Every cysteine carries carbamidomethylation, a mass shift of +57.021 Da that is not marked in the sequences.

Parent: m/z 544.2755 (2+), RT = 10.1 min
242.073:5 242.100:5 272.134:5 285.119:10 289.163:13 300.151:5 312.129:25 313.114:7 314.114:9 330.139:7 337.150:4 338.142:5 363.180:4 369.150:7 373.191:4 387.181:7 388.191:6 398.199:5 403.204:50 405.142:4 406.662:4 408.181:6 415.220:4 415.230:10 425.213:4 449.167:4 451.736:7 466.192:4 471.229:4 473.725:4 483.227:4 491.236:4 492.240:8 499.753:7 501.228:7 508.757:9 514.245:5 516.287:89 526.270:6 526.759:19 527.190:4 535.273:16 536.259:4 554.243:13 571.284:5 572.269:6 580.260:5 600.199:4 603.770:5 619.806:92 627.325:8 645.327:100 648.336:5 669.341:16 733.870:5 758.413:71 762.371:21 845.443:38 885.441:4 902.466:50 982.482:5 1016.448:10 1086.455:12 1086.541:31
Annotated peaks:
289.163,y3
403.204,y4
516.287,y5
645.327,y6
758.413,y7
845.443,y8
902.466,y9
451.736,y9++
508.757,y10++
330.139,b4
572.269,b6
272.134,y3-NH3
627.325,y6-H2O
885.441,y9-NH3
499.753,y10-H2O++
312.129,b4-H2O
313.114,b4-NH3
425.213,b5-H2O
535.273,parent-H2O++
Best candidate: ANGSLEINGGR
Assignment confidence: 99%
PTMs: none
Elemental formula: C43H74N16O17
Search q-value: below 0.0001
From protein: Uncharacterized protein (Amuc_2133, B2UPR4)
Neutral mass: 1086.536 Da
Order taken from the database: G9-R11

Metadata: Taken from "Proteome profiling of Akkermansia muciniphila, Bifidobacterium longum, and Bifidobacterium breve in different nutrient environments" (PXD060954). Sample species: Akkermansia muciniphila ATCC BAA-835. The study asks how glycans shape growth and protein expression of Akkermansia muciniphila, Bifidobacterium breve and Bifidobacterium longum in monoculture and pairwise co-culture. Cultures were grown anaerobically for 24 h in BHI base medium alone or with glucose + N-acetylglucosamine, mucin or arabinoxylan, with three biological replicates each, and analysed by label-free proteomics. Conditions of this sample: strain: ATCC BAA-835; treatment: monoculture; medium: BHI base medium; material: cell pellet; time: 24 h. Proteins were proteolysed with trypsin. Spectra were acquired on timsTOF Pro.